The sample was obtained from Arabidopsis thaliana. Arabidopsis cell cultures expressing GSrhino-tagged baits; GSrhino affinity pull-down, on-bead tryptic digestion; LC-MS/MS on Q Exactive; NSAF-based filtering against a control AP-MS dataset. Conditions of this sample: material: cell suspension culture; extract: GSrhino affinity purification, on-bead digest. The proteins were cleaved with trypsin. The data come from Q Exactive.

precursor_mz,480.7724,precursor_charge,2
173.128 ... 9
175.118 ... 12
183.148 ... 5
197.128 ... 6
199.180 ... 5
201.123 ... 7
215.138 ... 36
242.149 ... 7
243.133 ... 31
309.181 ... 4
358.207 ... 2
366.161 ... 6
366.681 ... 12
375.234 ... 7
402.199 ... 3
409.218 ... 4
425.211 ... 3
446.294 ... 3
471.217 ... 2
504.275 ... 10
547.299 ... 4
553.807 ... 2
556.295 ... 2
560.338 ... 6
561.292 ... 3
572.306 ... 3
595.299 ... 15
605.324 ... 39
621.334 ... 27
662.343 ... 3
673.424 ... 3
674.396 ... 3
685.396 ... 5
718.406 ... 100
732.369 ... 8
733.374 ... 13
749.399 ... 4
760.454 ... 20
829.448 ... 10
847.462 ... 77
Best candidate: IELTESIR
Confidence: near certain, 99%
Other candidates: n/a
Molecular formula: C41H73N11O15
Calculated mass: 959.5288 Da
Precursor mass error: +1.5 ppm
Matched intensity: 46%
Backbone bonds with an ion: 5 of 7
Measured neutral mass: 959.530 Da
Residues whose order the peaks leave open: I1-E2, S6-I7
Identified fragments: 175.118 -> y1; 215.138 -> a2; 243.133 -> b2; 358.207 -> y3-NH3; 375.234 -> y3; 504.275 -> y4; 605.324 -> y5; 718.406 -> y6
Probably co-isolated: ISSINSIVK (2+), giving 201.123 -> b2; 446.294 -> y4; 560.338 -> y5; 673.424 -> y6; 760.454 -> y7